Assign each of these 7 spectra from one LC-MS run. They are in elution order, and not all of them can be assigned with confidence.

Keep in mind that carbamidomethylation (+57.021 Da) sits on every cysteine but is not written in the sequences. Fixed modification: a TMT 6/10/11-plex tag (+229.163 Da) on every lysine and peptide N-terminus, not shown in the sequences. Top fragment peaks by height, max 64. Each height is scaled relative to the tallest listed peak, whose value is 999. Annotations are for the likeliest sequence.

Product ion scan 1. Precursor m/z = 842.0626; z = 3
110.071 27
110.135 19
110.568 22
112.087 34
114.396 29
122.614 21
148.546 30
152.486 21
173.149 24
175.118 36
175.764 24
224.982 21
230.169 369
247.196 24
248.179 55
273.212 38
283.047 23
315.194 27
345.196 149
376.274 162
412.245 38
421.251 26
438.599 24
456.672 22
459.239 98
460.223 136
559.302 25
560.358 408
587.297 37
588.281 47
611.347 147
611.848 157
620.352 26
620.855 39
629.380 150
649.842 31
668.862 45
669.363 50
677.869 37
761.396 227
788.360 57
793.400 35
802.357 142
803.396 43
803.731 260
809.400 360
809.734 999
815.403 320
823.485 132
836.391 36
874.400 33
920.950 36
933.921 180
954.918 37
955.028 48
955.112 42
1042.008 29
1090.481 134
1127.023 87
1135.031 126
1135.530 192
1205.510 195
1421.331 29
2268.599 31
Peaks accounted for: y1+ +K at 376.274; y3+ +PS at 560.358; b1+ +D at 345.196; b2+ +N at 459.239; b3+ +Q at 587.297; y4-H3PO4+ at 629.380; y4-H3PO4++ at 315.194; y6-H3PO4+ at 823.485; y6-H3PO4++ at 412.245; y11-H3PO4++ at 611.347; y12-H3PO4++ at 668.862; a3+ at 559.302; imm R-NH3 at 112.087; whole tag at 230.169; y11-H3PO4++ 13C at 611.848; y12-H3PO4++ 13C at 669.363
Call: DNQGTQTDDAGGGRPPS[Phospho]PSK via the M+1 peak
Probability correct: 0.55
Other contenders: DN[Deamidated]QGT[Phospho]QTDDAGGGRPPSPSK 0.15

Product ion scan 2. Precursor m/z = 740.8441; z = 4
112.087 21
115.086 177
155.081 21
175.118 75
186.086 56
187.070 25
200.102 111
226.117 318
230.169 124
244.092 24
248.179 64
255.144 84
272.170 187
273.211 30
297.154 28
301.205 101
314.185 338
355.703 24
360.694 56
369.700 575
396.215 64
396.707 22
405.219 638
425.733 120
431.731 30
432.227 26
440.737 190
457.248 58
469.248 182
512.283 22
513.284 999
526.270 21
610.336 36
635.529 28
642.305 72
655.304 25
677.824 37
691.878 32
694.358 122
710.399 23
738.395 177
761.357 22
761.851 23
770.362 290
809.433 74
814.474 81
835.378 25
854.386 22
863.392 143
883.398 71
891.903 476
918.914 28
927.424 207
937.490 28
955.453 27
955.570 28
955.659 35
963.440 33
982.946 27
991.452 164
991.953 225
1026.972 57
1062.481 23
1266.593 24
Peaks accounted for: y1+ +R at 175.118; y2+ +P at 272.170; y4+ +GQ at 457.248; b1+ +A at 301.205; b3+ +PD at 513.284; b4+ +P at 610.336; b5+ +Q at 738.395; b6+ +A at 809.433; b8+ +AG at 937.490; y2-NH3+ at 255.144; y5-H3PO4+ at 526.270; y7-H3PO4+ at 694.358; y8-H3PO4++ at 425.733; y13-H3PO4++ at 642.305; y14-H3PO4++ at 677.824; y17-H3PO4++ at 770.362; y19-H3PO4++ at 863.392; y20-H3PO4++ at 891.903; y21-H3PO4++ at 927.424; y23-H3PO4++ at 991.452; y24-H3PO4++ at 1026.972; y25-H3PO4++ at 1062.481; a1+ at 273.211; a5+ at 710.399; internal-GQ at 186.086; internal-GE at 187.070; internal-QA at 200.102; internal-PQ at 226.117; internal-GGE at 244.092; internal-PQA at 297.154; imm R-NH3 at 112.087; whole tag at 230.169; y23-H3PO4++ 13C at 991.953
Call: APDPQAAGAAGGEGGAASGSSDRPAS[Phospho]GQPR via the M+1 peak
Probability correct: 0.99

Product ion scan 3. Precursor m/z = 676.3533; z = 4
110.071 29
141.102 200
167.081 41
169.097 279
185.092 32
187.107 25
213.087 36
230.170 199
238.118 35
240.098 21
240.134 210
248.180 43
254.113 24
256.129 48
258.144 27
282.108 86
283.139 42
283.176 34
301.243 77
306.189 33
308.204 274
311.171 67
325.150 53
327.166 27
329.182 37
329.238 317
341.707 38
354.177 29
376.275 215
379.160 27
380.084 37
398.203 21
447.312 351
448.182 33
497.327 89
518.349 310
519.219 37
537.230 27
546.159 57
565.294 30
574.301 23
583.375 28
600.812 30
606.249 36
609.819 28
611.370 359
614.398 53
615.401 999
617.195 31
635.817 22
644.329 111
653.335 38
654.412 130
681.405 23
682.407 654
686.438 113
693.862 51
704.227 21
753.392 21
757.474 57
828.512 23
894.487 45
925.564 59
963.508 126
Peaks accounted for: y1+ +K at 376.275; y2+ +A at 447.312; y3+ +A at 518.349; y4+ +P at 615.401; y4++ at 308.204; y5+ +A at 686.438; y6+ +A at 757.474; y7+ +A at 828.512; y8+ +P at 925.564; b1+ +V at 329.238; b3+ +PA at 497.327; b4+ +N at 611.370; b5+ +A at 682.407; b7+ +PD at 894.487; b8-H3PO4+ at 963.508; a1+ at 301.243; a4+ at 583.375; a5+ at 654.412; internal-PA-CO at 141.102; internal-PS-H2O at 167.081; internal-PA at 169.097; internal-PS at 185.092; internal-SV at 187.107; internal-PD at 213.087; internal-PSA-H2O at 238.118; internal-PAA at 240.134; internal-PSA at 256.129; internal-ASV at 258.144; internal-PAN at 283.139; internal-PAAA at 311.171; internal-SPAA at 327.166; internal-PANA at 354.177; internal-PDS[Phospho] at 380.084; whole tag at 230.170
Call: VPANAPDS[Phospho]PSASVTSSPAAAPAAK
Probability correct: 0.95

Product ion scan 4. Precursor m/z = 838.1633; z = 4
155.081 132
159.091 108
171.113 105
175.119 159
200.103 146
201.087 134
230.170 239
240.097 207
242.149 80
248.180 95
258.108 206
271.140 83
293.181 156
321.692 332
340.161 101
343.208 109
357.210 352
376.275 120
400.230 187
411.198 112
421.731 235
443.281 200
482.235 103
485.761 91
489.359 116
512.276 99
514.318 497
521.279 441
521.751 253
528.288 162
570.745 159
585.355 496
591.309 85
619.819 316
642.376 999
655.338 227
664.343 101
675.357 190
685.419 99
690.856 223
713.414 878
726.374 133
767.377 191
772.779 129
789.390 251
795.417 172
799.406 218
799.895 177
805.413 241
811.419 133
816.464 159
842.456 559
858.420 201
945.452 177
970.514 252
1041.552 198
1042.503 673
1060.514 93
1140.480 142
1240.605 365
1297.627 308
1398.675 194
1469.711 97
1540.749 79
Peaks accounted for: y1+ +R at 175.119; y3+ +PA at 343.208; y4+ +G at 400.230; y6+ +GA at 528.288; y7+ +F at 675.357; y12+ at 1140.480; y12++ at 570.745; b3+ +AAA at 443.281; b4+ +A at 514.318; b5+ +A at 585.355; b6+ +G at 642.376; b7+ +A at 713.414; b8+ +E at 842.456; b9+ +Q at 970.514; b10+ +A at 1041.552; y10-H3PO4+ at 858.420; y11-H3PO4+ at 945.452; y12-H3PO4+ at 1042.503; y12-H3PO4++ at 521.751; y14-H3PO4+ at 1240.605; y15-H3PO4+ at 1297.627; y16-H3PO4+ at 1398.675; y17-H3PO4+ at 1469.711; y18-H3PO4+ at 1540.749; a7+ at 685.419; internal-GP at 155.081; internal-GL at 171.113; internal-QA at 200.103; internal-AE at 201.087; internal-EQ-H2O at 240.097; internal-AGL at 242.149; internal-EQ at 258.108; internal-AAAG at 271.140; internal-LAAT at 357.210; whole tag at 230.170
Call: AAAAAGAEQAGTGAAAAGLAATGPTPSGGS[Phospho]FGAGPAR via the M+1 peak
Probability correct: 0.95

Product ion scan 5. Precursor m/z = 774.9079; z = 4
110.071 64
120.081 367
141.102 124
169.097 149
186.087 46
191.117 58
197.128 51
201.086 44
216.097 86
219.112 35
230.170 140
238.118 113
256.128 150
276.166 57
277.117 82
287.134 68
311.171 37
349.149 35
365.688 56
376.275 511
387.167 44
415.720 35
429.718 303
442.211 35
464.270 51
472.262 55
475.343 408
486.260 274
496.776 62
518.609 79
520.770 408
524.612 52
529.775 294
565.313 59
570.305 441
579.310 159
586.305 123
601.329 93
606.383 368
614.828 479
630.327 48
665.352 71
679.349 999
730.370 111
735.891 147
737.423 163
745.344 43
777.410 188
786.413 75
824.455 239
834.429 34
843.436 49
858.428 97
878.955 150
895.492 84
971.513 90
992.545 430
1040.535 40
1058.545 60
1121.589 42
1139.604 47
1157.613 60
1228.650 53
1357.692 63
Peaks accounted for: y1+ +K at 376.275; y2+ +V at 475.343; y3+ +M at 606.383; y4+ +M at 737.423; y5+ +S at 824.455; y6+ +A at 895.492; y7+ +P at 992.545; y7++ at 496.776; y8+ +E at 1121.589; b2+ +AY at 464.270; b3+ +H at 601.329; b4+ +E at 730.370; b4++ at 365.688; b5+ +Q at 858.428; b5++ at 429.718; b6+ +L at 971.513; b6++ at 486.260; b7+ +S at 1058.545; b7++ at 529.775; b8+ +V at 1157.613; b8++ at 579.310; b9+ +A at 1228.650; b9++ at 614.828; b10+ +E at 1357.692; b10++ at 679.349; b11++ +I at 735.891; b12++ +T at 786.413; b13++ +N at 843.436; b14++ +A at 878.955; b7-H2O+ at 1040.535; b7-H2O++ at 520.770; b8-H2O+ at 1139.604; b8-H2O++ at 570.305; b12-H2O++ at 777.410; b13-H2O++ at 834.429; internal-PA-CO at 141.102; internal-PA at 169.097; internal-NA at 186.087; internal-AF-CO at 191.117; internal-AE at 201.086; internal-TN at 216.097; internal-AF at 219.112; internal-PAS-H2O at 238.118; internal-PAS at 256.128; internal-FE at 277.117; internal-TNA at 287.134; internal-PASM at 387.167; imm H at 110.071; imm F at 120.081; whole tag at 230.170
Call: AYHEQLSVAEITNAAFEPASMMVK via the M+1 peak
Probability correct: 0.99

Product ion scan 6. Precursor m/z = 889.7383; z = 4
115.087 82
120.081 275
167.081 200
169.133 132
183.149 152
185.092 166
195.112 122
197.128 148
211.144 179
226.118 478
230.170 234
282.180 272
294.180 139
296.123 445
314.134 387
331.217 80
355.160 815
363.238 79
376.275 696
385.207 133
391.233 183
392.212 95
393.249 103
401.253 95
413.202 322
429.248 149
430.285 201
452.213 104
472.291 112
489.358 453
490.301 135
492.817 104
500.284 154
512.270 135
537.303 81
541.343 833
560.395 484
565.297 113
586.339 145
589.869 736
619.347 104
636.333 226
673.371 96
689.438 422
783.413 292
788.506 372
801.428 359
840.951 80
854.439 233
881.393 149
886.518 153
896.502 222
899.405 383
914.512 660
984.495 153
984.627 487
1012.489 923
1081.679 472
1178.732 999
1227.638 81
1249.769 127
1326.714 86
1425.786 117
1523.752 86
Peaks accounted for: y1+ +K at 376.275; y2+ +L at 489.358; y3+ +A at 560.395; y4+ +E at 689.438; y5+ +V at 788.506; y7+ +PV at 984.627; y7++ at 492.817; y8+ +P at 1081.679; y8++ at 541.343; y9+ +P at 1178.732; y9++ at 589.869; y10+ +A at 1249.769; b1+ +T at 331.217; b2+ +V at 430.285; b6+ at 899.405; b7+ +L at 1012.489; b12+ at 1523.752; b4-H3PO4+ at 586.339; b5-H3PO4+ at 673.371; b6-H3PO4+ at 801.428; b6-H2O+ at 881.393; b7-H3PO4+ at 914.512; b10-H3PO4+ at 1227.638; b11-H3PO4+ at 1326.714; b12-H3PO4+ at 1425.786; a7+ at 984.495; internal-PS-H2O at 167.081; internal-VP-CO at 169.133; internal-LP-CO at 183.149; internal-PS at 185.092; internal-PP at 195.112; internal-VP at 197.128; internal-LP at 211.144; internal-PQ at 226.118; internal-PLA at 282.180; internal-PPV at 294.180; internal-PSE-H2O at 296.123; internal-PSE at 314.134; internal-PQE at 355.160; internal-PPPV at 391.233; internal-PPVV at 393.249; internal-PSEV at 413.202; internal-PLAF at 429.248; internal-PQEP at 452.213; internal-PPPVV at 490.301; internal-PLAFA at 500.284; internal-PSEVV at 512.270; internal-PQEPL at 565.297; internal-PPPVVE at 619.347; internal-PQEPLA at 636.333; imm F at 120.081; whole tag at 230.170
Call: TVS[Phospho]SSQLPSEVVPQEPLAFAPPPVVEALK via the M+1 peak
Probability correct: 0.55
Other contenders: TVSS[Phospho]SQLPSEVVPQEPLAFAPPPVVEALK via the M+1 peak 0.40
The doubt is over which residue is modified.

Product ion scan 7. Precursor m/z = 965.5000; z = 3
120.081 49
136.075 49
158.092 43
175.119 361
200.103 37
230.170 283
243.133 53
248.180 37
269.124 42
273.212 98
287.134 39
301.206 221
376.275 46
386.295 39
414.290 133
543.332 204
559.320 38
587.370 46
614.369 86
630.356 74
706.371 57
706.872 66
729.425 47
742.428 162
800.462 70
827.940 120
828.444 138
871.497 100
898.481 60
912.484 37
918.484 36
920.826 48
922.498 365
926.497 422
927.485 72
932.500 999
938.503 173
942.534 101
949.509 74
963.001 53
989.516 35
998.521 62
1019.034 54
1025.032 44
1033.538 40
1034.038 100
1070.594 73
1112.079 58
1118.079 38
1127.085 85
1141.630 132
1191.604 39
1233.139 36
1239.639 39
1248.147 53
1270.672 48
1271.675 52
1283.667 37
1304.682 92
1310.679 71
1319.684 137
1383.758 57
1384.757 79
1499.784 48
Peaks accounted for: y1+ +R at 175.119; y5+ at 559.320; y6+ +A at 630.356; y7+ +V at 729.425; y8+ +A at 800.462; y9+ +A at 871.497; y10+ +A at 942.534; y11+ +Q at 1070.594; y12+ +A at 1141.630; y13+ +E at 1270.672; y14+ +L at 1383.758; y16++ +RD at 827.940; b1+ +A at 301.206; b2+ +L at 414.290; b3+ +E at 543.332; b4+ +A at 614.369; b5+ +Q at 742.428; y1-NH3+ at 158.092; y2-NH3+ at 287.134; b7-H3PO4+ at 898.481; b11-H3PO4++ at 706.371; b18-H3PO4++ at 1033.538; b24-H3PO4++ at 1310.679; a1+ at 273.212; a2+ at 386.295; whole tag at 230.170; b11-H3PO4++ 13C at 706.872; y16++ 13C at 828.444; b18-H3PO4++ 13C at 1034.038; y13+ 13C at 1271.675; y14+ 13C at 1384.757
Call: ALEAQS[Phospho]SLERDLEAQAAAVAAALER via the M+2 peak
Probability correct: 0.55
Other contenders: ALEAQSS[Phospho]LERDLEAQAAAVAAALER via the M+2 peak 0.40
The doubt is over which residue is modified.

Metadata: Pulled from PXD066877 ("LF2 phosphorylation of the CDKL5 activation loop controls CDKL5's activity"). Species of origin: Chlamydomonas reinhardtii. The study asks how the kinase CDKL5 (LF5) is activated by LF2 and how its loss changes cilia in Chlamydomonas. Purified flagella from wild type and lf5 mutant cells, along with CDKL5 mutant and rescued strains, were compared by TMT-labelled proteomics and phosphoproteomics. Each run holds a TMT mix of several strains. Conditions of this sample: method: TMT 6-plex, Q Exactive Plus. The protease used was trypsin. Fragmentation method: HCD.